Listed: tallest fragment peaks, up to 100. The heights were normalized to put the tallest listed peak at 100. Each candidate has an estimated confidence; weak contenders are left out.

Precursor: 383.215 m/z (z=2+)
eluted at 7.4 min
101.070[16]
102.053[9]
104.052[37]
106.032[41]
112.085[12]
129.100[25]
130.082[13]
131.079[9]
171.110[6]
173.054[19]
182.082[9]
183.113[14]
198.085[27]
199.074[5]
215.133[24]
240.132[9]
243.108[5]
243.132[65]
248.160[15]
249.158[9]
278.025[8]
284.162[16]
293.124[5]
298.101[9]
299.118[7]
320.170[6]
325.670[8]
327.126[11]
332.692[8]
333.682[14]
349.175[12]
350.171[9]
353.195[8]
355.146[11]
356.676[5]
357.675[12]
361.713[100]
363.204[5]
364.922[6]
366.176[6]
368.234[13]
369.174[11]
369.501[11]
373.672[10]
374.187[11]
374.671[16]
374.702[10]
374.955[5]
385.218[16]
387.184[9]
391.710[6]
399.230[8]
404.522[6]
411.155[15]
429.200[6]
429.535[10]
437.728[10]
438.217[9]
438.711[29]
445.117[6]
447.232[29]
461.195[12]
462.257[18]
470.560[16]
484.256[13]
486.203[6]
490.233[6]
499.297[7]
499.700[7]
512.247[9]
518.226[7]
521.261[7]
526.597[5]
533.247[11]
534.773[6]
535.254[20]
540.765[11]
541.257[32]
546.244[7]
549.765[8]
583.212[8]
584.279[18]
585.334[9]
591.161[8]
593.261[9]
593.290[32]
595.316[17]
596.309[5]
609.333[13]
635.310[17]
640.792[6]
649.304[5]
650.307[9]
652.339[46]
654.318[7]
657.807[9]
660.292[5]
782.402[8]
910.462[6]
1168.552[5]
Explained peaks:
171.110 b2
350.171 y3-NH3
374.702 precursor-NH3²⁺
399.230 b4
595.316 y5
635.310 y6-NH3
652.339 y6
Candidate sequences:
1. LGGK[Carbamyl]GYK | 35%

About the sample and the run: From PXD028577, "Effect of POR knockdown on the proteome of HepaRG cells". Origin (species): Homo sapiens. Sample details: strain: HepaRG; material: differentiated HepaRG cells. The proteins had been digested by trypsin. The experiment used 6550 iFunnel Q-TOF LC/MS as its mass spectrometer.